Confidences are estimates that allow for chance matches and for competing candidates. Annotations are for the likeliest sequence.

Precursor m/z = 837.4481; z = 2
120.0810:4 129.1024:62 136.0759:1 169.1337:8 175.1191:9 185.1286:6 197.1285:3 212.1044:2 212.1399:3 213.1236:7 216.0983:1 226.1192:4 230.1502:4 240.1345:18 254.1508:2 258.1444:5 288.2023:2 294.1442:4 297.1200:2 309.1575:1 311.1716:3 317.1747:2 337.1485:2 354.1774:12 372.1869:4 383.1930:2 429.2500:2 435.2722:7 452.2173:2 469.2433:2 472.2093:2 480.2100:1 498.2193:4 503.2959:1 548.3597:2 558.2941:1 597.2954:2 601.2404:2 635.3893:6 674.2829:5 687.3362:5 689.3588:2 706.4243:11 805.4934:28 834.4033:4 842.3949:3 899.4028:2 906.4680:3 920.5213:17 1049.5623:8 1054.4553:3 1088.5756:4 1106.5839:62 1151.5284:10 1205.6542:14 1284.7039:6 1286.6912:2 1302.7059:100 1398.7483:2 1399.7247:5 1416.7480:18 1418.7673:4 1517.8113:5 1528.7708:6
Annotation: 175.1191 y1 +R; 288.2023 y2 +L; 435.2722 y3 +F; 548.3597 y4 +I; 635.3893 y5 +S; 706.4243 y6 +A; 805.4934 y7 +V; 920.5213 y8 +D; 1049.5623 y9 +E; 1106.5839 y10 +G; 1205.6542 y11 +V; 1302.7059 y12 +P; 1416.7480 y13 +N; 258.1444 b2 +[Carbamidomethyl]-VT; 372.1869 b3 +N; 469.2433 b4 +P; 1088.5756 y10-H2O; 1284.7039 y12-H2O; 1398.7483 y13-H2O; 1399.7247 y13-NH3; 240.1345 b2-H2O; 354.1774 b3-H2O; 452.2173 b4-NH3; 129.1024 a1; 230.1502 a2; 169.1337 int. PV-CO; 197.1285 int. PV; 212.1044 int. NP; 216.0983 int. TN; 254.1508 int. PVG; 311.1716 int. NPV; 383.1930 int. PVGE; 498.2193 int. PVGED; 120.0810 imm. F
Match: [Carbamidomethyl]-VTNPVGEDVASIFLR
ID confidence: 0.70

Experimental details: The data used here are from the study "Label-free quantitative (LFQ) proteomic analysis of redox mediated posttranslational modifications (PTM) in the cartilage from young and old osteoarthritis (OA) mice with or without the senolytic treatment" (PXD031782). Derived from Mus musculus. Sample conditions: strain: C57BL/6; material: knee joint cartilage; health: osteoarthritis (anterior cruciate ligament transection). The digesting enzyme was trypsin. Acquisition instrument: Q Exactive HF.